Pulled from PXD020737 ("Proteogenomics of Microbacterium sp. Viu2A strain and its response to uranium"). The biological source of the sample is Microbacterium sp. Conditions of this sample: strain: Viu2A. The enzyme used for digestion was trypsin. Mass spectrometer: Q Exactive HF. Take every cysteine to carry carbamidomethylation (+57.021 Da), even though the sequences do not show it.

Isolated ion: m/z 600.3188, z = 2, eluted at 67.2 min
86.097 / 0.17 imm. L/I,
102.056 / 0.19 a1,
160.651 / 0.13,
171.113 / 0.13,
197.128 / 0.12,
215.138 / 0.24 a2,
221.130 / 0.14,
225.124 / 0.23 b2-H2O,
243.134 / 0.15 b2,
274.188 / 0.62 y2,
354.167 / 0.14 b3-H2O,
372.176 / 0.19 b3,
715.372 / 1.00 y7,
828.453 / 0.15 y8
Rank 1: ELELPTGADVR [90%]
Mods: none
Molecular formula: C51H86N14O19
Mass error: +3.1 ppm
Backbone bonds with an ion: 4 of 10
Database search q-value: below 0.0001
Measured neutral mass: 1198.623 Da